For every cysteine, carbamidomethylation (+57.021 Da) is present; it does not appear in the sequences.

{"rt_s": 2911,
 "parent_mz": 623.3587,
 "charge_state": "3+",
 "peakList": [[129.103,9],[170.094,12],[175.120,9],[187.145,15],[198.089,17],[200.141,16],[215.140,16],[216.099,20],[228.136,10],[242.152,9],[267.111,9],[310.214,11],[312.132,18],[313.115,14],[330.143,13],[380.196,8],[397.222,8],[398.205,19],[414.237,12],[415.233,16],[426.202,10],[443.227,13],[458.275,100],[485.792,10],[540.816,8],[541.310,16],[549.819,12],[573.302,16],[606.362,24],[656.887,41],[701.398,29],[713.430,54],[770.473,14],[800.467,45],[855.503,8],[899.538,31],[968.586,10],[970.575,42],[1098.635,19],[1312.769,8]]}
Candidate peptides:
1. GGTNIITLQAVVKDPVSR - 0.99
Elemental formula: C81H142N24O26
Calculated mass: 1867.0527 Da
Matched intensity: 86%
From protein: Casein kinase II subunit alpha (LOC113496312, A0A7E5VSF8)
Location: 125-142
Taxon: Trichoplusia ni
Observed mass: 1867.054 Da
Order not fixed by the main ion series: G1-T3, P15-S17
Interpreted peaks: y1 (175.12), y4 (458.28), y5 (573.30), y6 (701.40), y7 (800.47), y8 (899.54), y9 (970.58), y9(2+) (485.79), y10 (1098.64), y10(2+) (549.82), y11(2+) (606.36), y12 (1312.77), y12(2+) (656.89), y13(2+) (713.43), b3 (216.10), b4 (330.14), b5 (443.23), y10-H2O(2+) (540.82), y10-NH3(2+) (541.31), b3-H2O (198.09), b4-H2O (312.13), b4-NH3 (313.12), b5-NH3 (426.20), a5 (415.23), int(IT-CO) (187.15), int(NI-CO) (200.14), int(IT) (215.14), int(NI) (228.14), int(LQ) (242.15), int(TLQA) (414.24)

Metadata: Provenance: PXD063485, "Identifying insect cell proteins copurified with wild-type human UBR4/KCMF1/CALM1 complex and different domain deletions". The sample was obtained from Trichoplusia ni. Experimental condition: strain: High Five cells; material: purified recombinant human UBR4/KCMF1/CALM1 complex with copurified insect proteins; extract: HisTrap affinity and size-exclusion purification. Peptides were produced with trypsin as the protease. MS instrument: Orbitrap Exploris 480 | fragmentation: HCD.